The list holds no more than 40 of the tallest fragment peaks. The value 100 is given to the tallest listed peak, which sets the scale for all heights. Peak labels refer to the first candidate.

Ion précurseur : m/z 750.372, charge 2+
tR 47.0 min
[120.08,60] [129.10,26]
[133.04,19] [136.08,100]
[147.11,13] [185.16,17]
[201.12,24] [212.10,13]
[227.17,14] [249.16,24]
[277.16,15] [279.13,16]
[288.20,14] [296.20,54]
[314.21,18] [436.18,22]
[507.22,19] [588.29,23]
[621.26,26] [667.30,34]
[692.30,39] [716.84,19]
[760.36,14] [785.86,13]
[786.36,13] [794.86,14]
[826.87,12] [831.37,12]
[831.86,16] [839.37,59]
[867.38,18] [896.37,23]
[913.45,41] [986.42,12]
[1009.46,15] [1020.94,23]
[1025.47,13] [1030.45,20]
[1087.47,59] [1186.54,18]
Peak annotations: 147.11 -> y1, 867.38 -> y7, 1030.45 -> y8, 1087.47 -> y9, 1186.54 -> y10, 201.12 -> b2, 314.21 -> b3, 129.10 -> y1-18, 296.20 -> b3-18, 120.08 -> immonium F, 136.08 -> immonium Y
Best hit: LSLVGYSEDFQNK
ID confidence: confident, 99%
Modified residues: none
Bond coverage: 6 of 12
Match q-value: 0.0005
Species: Psylliodes chrysocephalus
Neutral mass: 1498.729 Da

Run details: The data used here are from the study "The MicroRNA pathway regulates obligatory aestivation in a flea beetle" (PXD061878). This one is from Psylliodes chrysocephalus. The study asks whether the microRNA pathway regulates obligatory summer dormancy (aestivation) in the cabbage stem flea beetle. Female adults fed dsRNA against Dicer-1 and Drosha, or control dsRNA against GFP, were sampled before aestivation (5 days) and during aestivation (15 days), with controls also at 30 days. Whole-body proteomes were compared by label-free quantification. Sample details: material: whole body, adult females (pool of 4). Enzyme used for proteolysis: trypsin. Spectra were recorded on Q Exactive using HCD fragmentation.